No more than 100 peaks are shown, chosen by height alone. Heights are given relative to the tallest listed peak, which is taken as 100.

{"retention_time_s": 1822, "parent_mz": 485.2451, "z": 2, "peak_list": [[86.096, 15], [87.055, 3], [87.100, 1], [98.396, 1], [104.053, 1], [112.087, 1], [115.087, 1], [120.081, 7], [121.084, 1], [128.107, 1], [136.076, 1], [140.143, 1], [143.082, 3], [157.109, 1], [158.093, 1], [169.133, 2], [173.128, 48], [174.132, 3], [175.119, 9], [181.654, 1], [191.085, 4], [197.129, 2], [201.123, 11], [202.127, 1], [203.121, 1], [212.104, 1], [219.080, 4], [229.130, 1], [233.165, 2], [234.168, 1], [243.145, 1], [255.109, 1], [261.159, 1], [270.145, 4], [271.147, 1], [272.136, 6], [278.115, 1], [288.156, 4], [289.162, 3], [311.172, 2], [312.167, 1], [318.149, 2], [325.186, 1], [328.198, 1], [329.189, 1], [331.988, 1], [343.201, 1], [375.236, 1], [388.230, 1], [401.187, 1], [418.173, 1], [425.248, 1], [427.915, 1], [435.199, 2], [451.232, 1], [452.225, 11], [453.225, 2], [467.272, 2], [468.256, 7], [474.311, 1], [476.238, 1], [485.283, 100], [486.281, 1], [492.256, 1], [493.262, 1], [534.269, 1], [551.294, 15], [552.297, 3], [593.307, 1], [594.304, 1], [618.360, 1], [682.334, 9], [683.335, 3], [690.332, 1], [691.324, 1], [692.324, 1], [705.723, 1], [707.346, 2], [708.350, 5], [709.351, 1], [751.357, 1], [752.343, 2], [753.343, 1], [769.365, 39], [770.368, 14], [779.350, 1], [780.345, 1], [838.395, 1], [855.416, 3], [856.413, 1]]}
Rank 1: SLSMVYNR
Conf.: 99%
Other possibilities: none
Calculated mass: 968.4750 Da | Error: +0.7 ppm | Explained intensity: 56% | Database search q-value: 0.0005 | Stretches of unproven order: S1-L2, Y6-N7
Annotated peaks:
173.128  a2
769.365  y6
551.294  y4
86.096  Imm-L/I
770.368  y6 isotope
201.123  b2
452.225  y3
175.119  y1
682.334  y5
272.136  y2-17
219.080  internal SM
270.145  b3-18
191.085  internal SM-28
288.156  b3
552.297  y4 isotope
174.132  a2 isotope
683.335  y5 isotope
87.055  Imm-N
453.225  y3 isotope
435.199  y3-17
318.149  internal SMV
752.343  y6-17
112.087  Imm-R-17
136.076  Imm-Y
158.093  y1-17
401.187  b4-18
751.357  y6-18
87.100  Imm-L/I isotope
104.053  Imm-M
534.269  y4-17
753.343  y6-17 isotope
278.115  internal YN
271.147  b3-18 isotope
157.109  y1-18
202.127  b2 isotope
476.238  precursor-18^2+

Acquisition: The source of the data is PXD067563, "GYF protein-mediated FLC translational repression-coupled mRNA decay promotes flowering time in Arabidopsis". Source species: Arabidopsis thaliana. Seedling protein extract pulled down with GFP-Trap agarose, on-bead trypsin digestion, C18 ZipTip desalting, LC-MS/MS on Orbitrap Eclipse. Conditions of this sample: material: seedlings; time: 1 week old; genotype: wild type; treatment: GFP-Trap pull-down; extract: GFP-Trap immunoprecipitate, on-bead digest. The peptides come from proteins digested with trypsin. Which instrument and fragmentation? Orbitrap Eclipse and HCD.